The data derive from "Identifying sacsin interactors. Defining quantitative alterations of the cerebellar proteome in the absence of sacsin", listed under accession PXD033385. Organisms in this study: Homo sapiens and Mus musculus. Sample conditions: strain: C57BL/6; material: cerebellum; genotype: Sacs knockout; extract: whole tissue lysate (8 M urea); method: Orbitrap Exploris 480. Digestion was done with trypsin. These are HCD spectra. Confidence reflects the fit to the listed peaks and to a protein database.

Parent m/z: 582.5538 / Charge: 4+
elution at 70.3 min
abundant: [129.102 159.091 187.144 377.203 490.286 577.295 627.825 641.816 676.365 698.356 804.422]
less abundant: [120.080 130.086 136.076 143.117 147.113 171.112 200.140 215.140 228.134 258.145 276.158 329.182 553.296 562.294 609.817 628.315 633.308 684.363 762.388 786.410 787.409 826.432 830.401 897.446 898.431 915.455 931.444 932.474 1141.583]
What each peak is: 147.113 [y1 +K], 276.158 [y2 +E], 377.203 [y3 +T], 490.286 [y4 +I], 676.365 [y5 +W], 804.422 [y6 +Q], 932.474 [y7 +Q], 577.295 [b9(2+)], 641.816 [b10(2+) +E], 698.356 [b11(2+) +L], 762.388 [b12(2+) +Q], 129.102 [y1-18], 130.086 [y1-17], 258.145 [y2-18], 786.410 [y6-18], 787.409 [y6-17], 915.455 [y7-17], 633.308 [b10-17(2+)], 187.144 [int. IT-28], 215.140 [int. IT], 120.080 [immonium F], 159.091 [immonium W]
Sequence: KFM(ox)LFREANELQQWITEK
How sure: secure, 99%
Competing matches: -
Modifications: oxidation on M3; Protein match: Spectrin alpha chain, non-erythrocytic 1 (Sptan1, P16546); Position in protein: 1093-1110; Protein's organism: Mus musculus; Residues whose order the peaks leave open: K1-N9